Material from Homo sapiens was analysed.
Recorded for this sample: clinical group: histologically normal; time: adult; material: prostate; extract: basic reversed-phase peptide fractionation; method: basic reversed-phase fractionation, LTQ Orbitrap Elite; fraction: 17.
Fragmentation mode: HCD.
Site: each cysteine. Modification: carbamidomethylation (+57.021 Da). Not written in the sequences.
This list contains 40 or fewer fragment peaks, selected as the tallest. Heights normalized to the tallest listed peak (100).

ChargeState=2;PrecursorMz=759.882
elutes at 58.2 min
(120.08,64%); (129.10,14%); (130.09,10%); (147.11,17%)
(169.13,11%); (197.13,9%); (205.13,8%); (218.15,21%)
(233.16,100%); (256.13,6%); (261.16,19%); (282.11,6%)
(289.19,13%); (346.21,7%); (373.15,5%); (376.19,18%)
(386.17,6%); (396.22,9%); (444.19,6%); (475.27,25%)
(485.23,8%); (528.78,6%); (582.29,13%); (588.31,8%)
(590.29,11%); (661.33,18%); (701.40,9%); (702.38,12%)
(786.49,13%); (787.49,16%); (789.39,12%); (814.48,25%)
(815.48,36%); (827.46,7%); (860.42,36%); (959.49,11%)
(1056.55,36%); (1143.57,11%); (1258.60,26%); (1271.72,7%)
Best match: FIN(deam)SPVAQADWAAK (confidence 99%)
PTMs: deamidation on N3; Chemical formula: C70H103N17O21; Matched intensity: 76%; Backbone bonds with an ion: 12 of 13
Ions assigned: 233.16 [a2], 120.08 [F immonium], 1056.55 [y10], 860.42 [y8], 1258.60 [y12], 475.27 [y4], 218.15 [y2], 261.16 [b2], 376.19 [b3], 661.33 [y6], 147.11 [y1], 129.10 [y1-H2O], 582.29 [int. PVAQAD], 289.19 [y3], 789.39 [y7], 590.29 [y5], 169.13 [int. PV-CO], 1143.57 [y11], 959.49 [y9], 130.09 [y1-NH3], 396.22 [int. PVAQ], 197.13 [int. PV], 528.78 [y10^2+], 444.19 [int. ADWA], 386.17 [int. AQAD], 373.15 [int. ADW]